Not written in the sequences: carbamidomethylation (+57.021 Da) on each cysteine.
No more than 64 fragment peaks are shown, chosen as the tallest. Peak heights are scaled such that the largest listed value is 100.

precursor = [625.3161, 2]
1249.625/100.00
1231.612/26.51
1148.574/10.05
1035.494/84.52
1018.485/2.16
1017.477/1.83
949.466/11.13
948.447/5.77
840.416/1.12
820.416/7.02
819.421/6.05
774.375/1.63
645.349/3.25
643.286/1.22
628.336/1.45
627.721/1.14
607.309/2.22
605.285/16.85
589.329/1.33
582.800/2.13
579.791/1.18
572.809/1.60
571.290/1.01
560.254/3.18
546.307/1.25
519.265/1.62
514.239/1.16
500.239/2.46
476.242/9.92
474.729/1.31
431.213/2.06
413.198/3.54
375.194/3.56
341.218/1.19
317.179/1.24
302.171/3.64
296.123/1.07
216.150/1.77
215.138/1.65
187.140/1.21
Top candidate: TLSEK(+86.04)ETEAR, fairly confident
Modified residues: hydroxyisobutyrylation on K5 | Formula: C51H88N14O22 | Mass error: -1.7 ppm | Intensity explained: 78% | Backbone bonds with an ion: 7 of 9 | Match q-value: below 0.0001 | From protein: Nucleoprotein TPR (Tpr, F6ZDS4) | Observed mass: 1248.618 Da | Stretches of unproven order: E8-R10
Marked peaks: 1249.625 parent, 1035.494 y8, 605.285 y5, 1148.574 y9, 476.242 y4, 819.421 y6, 948.447 y7, 302.171 b3, 375.194 y3, 413.198 b4-H2O, 645.349 b5, 560.254 internal SEK(+86.04)E, 1018.485 y8-NH3, 431.213 b4, 1017.477 y8-H2O, 215.138 b2, 774.375 b6, 474.729 y7++

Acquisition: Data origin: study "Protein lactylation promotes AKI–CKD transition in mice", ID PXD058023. The biological material was derived from Mus musculus. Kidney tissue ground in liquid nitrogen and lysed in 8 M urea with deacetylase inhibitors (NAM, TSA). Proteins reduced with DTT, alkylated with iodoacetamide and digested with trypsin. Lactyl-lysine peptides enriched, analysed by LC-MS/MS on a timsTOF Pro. The sample: material: kidney. Peptides were generated by digestion with trypsin. The instrument used was timsTOF Pro. Where isotope peaks gave a fragment's charge, it was converted to its singly charged m/z.